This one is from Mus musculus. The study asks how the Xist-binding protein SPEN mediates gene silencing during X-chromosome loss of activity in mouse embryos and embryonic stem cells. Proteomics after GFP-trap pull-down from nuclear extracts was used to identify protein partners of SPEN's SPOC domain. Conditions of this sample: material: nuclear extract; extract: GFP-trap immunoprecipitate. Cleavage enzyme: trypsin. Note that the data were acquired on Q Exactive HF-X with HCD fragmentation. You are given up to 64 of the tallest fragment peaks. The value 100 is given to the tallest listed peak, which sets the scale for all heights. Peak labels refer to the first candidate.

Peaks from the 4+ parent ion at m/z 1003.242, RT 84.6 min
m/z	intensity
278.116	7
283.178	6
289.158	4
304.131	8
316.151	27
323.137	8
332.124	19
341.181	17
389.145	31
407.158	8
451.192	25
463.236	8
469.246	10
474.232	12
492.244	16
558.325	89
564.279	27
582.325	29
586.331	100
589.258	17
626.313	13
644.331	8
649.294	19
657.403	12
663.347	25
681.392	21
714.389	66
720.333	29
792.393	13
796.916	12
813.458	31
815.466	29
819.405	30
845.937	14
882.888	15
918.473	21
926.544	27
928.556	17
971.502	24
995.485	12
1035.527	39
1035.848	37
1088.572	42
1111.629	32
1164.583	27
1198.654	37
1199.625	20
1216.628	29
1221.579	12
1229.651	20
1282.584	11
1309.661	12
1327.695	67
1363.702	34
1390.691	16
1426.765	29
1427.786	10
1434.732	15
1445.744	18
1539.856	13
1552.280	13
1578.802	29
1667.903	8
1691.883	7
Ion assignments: 558.325 y5; 657.403 y6; 815.466 y8; 928.556 y9; 1229.651 y11; 1445.744 y13; 1552.280 y29++; 407.158 b4; 316.151 y3-NH3; 663.347 y12-NH3++; 1309.661 y24-NH3++; 332.124 b3-H2O; 389.145 b4-H2O; 589.258 b6-H2O; 278.116 internal GYG
Possible peptides:
#1 EGYGLSWNPNLSGHLLSASDDHTICLWDISAVPKEGK (tentative, 60%)
Precursor neutral mass: 4008.939 Da
Probably co-isolated: SEVLGSAFQGLVVAGECGVGK, charge 2, m/z 1004.01; its peaks: 463.236 y5; 644.331 b7; 720.333 y8; 819.405 y9; 918.473 y10; 1363.702 y14; 1578.802 y17; 1691.883 y18